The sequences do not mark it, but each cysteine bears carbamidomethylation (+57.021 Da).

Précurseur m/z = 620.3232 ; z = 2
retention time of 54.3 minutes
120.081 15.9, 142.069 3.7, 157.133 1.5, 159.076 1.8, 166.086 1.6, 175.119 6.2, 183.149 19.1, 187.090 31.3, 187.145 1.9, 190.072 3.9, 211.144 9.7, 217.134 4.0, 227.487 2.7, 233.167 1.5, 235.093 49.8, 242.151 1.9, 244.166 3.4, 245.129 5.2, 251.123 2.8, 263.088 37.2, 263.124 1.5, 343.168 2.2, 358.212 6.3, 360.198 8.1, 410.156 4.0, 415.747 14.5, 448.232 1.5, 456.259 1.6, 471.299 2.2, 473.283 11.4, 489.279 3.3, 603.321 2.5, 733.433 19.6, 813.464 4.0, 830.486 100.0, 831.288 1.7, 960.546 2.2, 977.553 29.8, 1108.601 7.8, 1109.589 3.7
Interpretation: MMFPIFLGQR (confident)
Molecular formula: C58H90N14O12S2; Mass error: +1.2 ppm; Matched intensity: 84%; Cleavages seen: 7 of 9; Precursor neutral mass: 1238.632 Da; Residues the ladder does not order: I5-F6, G8-Q9
Interpreted peaks: 120.08 imm(F), 175.12 y1, 183.15 PI-28 internal, 211.14 PI internal, 217.13 FP-28 internal, 235.09 a2, 245.13 FP internal, 263.09 b2, 343.17 y3-17, 358.21 FPI internal, 360.20 y3, 410.16 b3, 415.75 y7^2, 456.26 y4-17, 471.30 PIFL internal, 473.28 y4, 489.28 y8^2, 603.32 y5-17, 733.43 y6, 813.46 y7-17, 830.49 y7, 977.55 y8, 1108.60 y9

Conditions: The biological source of the sample is Bos taurus. Sample details: strain: Holstein; material: rumen epithelium. Proteolysis: trypsin. The spectra come from Q Exactive HF, and fragmentation was by HCD.